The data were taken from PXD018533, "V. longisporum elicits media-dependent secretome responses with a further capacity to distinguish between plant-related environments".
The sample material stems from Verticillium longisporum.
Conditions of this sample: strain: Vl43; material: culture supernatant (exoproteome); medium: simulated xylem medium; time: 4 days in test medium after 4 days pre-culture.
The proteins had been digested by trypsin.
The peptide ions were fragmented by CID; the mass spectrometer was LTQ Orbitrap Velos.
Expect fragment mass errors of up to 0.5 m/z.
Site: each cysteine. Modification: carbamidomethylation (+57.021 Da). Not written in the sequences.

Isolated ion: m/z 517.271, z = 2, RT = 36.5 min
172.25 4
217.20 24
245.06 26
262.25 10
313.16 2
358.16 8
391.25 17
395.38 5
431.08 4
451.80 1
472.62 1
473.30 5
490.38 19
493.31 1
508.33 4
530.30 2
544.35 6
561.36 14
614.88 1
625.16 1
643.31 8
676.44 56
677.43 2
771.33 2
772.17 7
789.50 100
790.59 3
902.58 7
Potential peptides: {"MLIDAVESR": 0.99}
Calculated monoisotopic mass: 1032.5274 Da; Intensity explained: 89%; Backbone bonds with an ion: 7 of 8; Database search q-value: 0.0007; Termini: one end was not made by the enzyme
Fragment assignments:
262.25: y(2)
391.25: y(3)
490.38: y(4)
561.36: y(5)
676.44: y(6)
789.50: y(7)
395.38: y(7)^2+
902.58: y(8)
245.06: b(2)
358.16: b(3)
643.31: b(6)
217.20: a(2)
508.33: precursor-18^2+
677.43: y(6) iso1
790.59: y(7) iso1